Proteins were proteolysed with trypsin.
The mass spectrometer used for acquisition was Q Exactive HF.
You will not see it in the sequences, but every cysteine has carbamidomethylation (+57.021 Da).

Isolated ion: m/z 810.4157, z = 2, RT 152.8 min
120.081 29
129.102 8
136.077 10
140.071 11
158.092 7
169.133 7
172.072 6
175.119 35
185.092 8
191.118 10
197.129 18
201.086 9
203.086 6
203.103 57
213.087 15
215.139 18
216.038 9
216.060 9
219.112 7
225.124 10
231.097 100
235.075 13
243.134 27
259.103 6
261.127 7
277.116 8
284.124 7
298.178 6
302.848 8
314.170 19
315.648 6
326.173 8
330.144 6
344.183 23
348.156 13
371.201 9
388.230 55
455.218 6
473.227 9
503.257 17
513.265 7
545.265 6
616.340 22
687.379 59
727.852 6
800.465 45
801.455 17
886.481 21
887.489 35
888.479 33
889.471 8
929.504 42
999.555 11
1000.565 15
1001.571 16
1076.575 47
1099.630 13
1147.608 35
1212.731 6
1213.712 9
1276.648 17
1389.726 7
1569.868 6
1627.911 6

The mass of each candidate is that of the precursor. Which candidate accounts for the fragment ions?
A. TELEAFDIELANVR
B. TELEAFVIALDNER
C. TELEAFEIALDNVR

The answer is TELEAFEIALDNVR, option C.

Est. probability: 0.99
Assignments:
mz,ion
175.119,y1
388.230,y3
503.257,y4
616.340,y5
687.379,y6
800.465,y7
929.504,y8
1076.575,y9
1147.608,y10
1276.648,y11
1389.726,y12
231.097,b2
344.183,b3
473.227,b4
158.092,y1-NH3
371.201,y3-NH3
213.087,b2-H2O
326.173,b3-H2O
455.218,b4-H2O
203.103,a2
191.118,int AF-CO
201.086,int EA
215.139,int EL-CO
219.112,int AF
225.124,int EL-H2O
243.134,int EL
277.116,int FE
314.170,int LEA
330.144,int EAF-H2O
348.156,int EAF
120.081,imm(F)